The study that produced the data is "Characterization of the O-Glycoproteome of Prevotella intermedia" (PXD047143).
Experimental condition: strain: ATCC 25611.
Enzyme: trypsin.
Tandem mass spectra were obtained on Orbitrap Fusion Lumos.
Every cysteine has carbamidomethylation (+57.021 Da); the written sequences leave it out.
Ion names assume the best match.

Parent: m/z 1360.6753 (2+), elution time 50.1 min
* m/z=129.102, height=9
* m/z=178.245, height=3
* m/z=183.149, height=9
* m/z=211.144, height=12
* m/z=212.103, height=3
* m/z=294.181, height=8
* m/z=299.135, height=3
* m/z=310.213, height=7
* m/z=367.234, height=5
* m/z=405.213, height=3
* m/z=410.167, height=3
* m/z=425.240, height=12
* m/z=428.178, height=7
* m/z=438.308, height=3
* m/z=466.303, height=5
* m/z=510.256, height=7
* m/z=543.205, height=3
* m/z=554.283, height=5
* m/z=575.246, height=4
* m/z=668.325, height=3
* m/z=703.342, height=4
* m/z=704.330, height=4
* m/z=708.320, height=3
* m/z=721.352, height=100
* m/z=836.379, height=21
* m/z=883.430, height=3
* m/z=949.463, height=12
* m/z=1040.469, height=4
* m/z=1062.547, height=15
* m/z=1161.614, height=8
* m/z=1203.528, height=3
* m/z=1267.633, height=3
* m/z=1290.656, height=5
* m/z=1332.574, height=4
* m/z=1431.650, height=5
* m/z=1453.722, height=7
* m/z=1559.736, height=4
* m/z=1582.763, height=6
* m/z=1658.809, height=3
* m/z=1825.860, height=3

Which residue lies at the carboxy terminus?
It is lysine (K).

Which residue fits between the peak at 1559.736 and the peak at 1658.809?
The interval measures 99.073 and matches valine (V), residue mass 99.068.

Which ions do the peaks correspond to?
y6 (721.352), y7 (836.379), y9 (1062.547), internal-PLVD (425.240), b2-NH3 (211.144), y8 (949.463), y1-H2O (129.102), y10 (1161.614), y2 (294.181), y12 (1453.722), internal-PLV (310.213), internal-PNSE (428.178), y4 (510.256), y13 (1582.763), y11 (1290.656), internal-PLVDE (554.283), y6-H2O (703.342), y6-NH3 (704.330), b13 (1559.736), internal-PNSEF (575.246), b4 (438.308), y15 (1825.860), internal-PLVDEN (668.325), b11 (1267.633), b14 (1658.809), internal-PNS (299.135), internal-PN (212.103), y3-H2O (405.213)

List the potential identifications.
VKPLVDENGWEYEVLLDPNSEFK - 99%

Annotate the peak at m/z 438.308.
The ion b4 gives the peak at m/z 438.308; it corresponds to the first 4 residues (VKPL), charge 1+.